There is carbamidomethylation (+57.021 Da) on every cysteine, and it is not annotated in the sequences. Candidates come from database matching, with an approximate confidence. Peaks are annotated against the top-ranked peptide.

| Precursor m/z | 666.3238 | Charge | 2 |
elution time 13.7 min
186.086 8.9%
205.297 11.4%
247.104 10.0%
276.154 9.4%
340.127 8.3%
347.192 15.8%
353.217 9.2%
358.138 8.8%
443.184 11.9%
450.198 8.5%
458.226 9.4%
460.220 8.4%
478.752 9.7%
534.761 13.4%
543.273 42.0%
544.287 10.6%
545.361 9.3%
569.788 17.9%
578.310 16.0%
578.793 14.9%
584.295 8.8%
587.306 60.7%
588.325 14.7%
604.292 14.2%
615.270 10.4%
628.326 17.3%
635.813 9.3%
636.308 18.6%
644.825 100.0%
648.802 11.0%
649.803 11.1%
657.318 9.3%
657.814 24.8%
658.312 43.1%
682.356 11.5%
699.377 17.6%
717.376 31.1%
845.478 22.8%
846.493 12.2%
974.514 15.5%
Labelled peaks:
276.15	y2
347.19	y3
604.29	y5
717.38	y6
845.48	y7
974.51	y8
587.31	y10^2
358.14	b3
615.27	b5
458.23	y4-NH3
478.75	y8-H2O^2
543.27	y9-NH3^2
578.31	y10-H2O^2
578.79	y10-NH3^2
340.13	b3-H2O
657.32	parent-H2O^2
657.81	parent-NH3^2
Leading candidate: (+43.01)-DAQEKLEQAEK (75%)

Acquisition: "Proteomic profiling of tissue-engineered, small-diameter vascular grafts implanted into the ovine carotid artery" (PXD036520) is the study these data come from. Organism(s): Ovis aries. enzyme=trypsin. Mass spectrometer: timsTOF Pro.